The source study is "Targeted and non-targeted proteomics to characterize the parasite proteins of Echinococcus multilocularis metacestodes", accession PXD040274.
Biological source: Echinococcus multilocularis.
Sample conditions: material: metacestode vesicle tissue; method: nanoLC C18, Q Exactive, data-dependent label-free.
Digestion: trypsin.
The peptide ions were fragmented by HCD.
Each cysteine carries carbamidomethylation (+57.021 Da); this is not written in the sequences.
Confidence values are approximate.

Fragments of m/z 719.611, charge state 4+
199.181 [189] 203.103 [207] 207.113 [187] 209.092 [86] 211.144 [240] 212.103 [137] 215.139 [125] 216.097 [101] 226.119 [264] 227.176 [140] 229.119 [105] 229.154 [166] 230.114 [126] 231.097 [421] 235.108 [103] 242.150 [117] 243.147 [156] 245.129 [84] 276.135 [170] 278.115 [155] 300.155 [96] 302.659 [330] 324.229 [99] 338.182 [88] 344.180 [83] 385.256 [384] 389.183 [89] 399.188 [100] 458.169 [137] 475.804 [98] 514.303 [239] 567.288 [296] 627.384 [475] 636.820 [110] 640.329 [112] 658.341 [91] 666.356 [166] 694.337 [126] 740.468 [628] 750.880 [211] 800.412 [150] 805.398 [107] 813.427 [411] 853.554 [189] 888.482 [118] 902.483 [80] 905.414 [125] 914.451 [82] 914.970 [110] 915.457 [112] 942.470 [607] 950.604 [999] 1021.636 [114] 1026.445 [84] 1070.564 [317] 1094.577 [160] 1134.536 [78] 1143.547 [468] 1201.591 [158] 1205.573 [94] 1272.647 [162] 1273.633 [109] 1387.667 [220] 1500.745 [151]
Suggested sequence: LAYNKPNMDTQVLDAMKEFVTQYR
Match probability: 0.99
Lower-ranked matches: nothing close
PTMs: none; Backbone bonds with an ion: 14 of 23; Source protein: Glycolipid transfer protein (EmuJ_000827550, A0A068YE97); Location: 160-183; Measured neutral mass: 2874.415 Da; Order taken from the database: L1-N4, P6-D9, T10-Q11, T21-Q22, Y23-R24
Ion assignments: int. LDA 300.16, y2 338.18, int. MKE 389.18, int. PNMD 458.17, y4 567.29, y10(2+) 636.82, y5 666.36, y11(2+) 694.34, y12(2+) 750.88, y13(2+) 800.41, y20(3+) 805.40, y6 813.43, b8-H2O 914.45, y15(2+) 914.97, y7 942.47, y8 1070.56, y19-H2O(2+) 1134.54, y19(2+) 1143.55, y9 1201.59, y10 1272.65, y11 1387.67, y12 1500.75